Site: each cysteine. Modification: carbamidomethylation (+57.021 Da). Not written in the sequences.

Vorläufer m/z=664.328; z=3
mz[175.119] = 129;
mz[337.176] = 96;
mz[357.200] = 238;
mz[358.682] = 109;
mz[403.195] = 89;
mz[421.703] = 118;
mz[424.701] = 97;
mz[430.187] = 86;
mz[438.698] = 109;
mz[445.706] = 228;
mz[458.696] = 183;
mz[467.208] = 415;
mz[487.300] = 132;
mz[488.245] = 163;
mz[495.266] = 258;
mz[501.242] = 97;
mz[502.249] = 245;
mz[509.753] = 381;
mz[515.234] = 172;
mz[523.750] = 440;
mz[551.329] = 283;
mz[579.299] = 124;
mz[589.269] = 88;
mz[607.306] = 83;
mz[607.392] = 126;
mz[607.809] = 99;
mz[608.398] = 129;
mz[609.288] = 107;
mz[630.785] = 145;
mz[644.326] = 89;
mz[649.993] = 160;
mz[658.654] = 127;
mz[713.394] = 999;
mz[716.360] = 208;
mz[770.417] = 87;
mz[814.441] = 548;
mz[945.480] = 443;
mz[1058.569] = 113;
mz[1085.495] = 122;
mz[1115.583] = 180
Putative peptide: [Carbamyl]-HRIEHCGLMTPEQIAR 85%
Modified residues: carbamylation on the N-terminus
Formula: C82H135N29O25S2
Calculated monoisotopic mass: 1989.9625 Da
Explained intensity: 63%
Bonds covered: 10 of 15
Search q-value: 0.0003
Precursor neutral mass: 1989.962 Da
Fragment ions:
ion	m/z
y1	175.119
b2	337.176
y6^2+	357.200
b5^2+	358.682
b6-NH3^2+	430.187
b6^2+	438.698
b7-NH3^2+	458.696
b7^2+	467.208
y4	487.300
b8-NH3^2+	515.234
b8^2+	523.750
b4	579.299
b9^2+	589.269
b10-H2O^2+	630.785
p-NH3^3+	658.654
y6	713.394
b5	716.360
y7	814.441
y8	945.480
y9	1058.569
y10	1115.583

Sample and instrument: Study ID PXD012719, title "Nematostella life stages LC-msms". The sample was prepared from Nematostella vectensis. The digest was prepared with trypsin. Acquisition: HCD on Q Exactive.